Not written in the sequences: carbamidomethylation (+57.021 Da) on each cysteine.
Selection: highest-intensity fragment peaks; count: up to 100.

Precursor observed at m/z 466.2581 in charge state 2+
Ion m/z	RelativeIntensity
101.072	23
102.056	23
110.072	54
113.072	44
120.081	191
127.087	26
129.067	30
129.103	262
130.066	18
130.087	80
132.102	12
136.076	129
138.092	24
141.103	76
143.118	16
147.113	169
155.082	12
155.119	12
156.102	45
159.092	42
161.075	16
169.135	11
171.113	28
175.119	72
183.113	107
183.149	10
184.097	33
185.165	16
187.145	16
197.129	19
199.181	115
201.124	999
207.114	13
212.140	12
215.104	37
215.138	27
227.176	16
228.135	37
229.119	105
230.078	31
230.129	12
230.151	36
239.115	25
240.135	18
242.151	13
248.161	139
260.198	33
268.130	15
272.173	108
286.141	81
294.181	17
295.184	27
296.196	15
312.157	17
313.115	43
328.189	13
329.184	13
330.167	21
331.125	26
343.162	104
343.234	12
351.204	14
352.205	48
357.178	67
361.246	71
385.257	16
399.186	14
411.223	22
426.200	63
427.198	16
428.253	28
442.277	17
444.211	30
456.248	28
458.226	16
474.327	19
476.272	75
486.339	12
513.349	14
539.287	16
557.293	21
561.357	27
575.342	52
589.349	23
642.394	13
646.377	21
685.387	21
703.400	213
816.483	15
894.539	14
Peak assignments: 201.12 a2, 129.10 y1-H2O, 703.40 y7, 147.11 y1, 248.16 y2, 229.12 b2, 343.16 internal GAVD, 286.14 b3, 130.09 y1-NH3, 476.27 y4, 361.25 y3, 357.18 b4, 575.34 y5, 352.21 y7(2+), 215.10 internal VD, 228.14 internal GAV, 230.15 y2-H2O, 129.07 internal GA, 456.25 b5, 428.25 a5, 171.11 internal LG, 215.14 internal LT, 101.07 internal GA-CO, 330.17 internal DLT, 685.39 y7-H2O, 646.38 y6, 197.13 internal LT-H2O, 312.16 internal DLT-H2O, 187.15 internal LT-CO, 143.12 internal LG-CO, 268.13 b3-H2O, 816.48 y8, 328.19 internal VDL, 329.18 a4, 242.15 internal LGA, 230.13 y4-NH3(2+), 343.23 y3-H2O
Best hit: DLGAVDLTK (99%)
Precursor mass error: -0.6 ppm
Matched intensity: 62%
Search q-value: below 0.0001
Protein match: Anchored cell wall protein 3 (acw-3, Q7SAW7)
Protein positions: 67-75
Order not fixed by the main ion series: none

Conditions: Species sampled: Neurospora crassa. Conditions of this sample: strain: FGSC 2489; genotype: wild type; medium: Vogel's salts, pre-grown on 2% sucrose; treatment: D-xylose; dose: 2 mM; time: 2 minute. Protease for the digest: trypsin. MS/MS acquired on Q Exactive.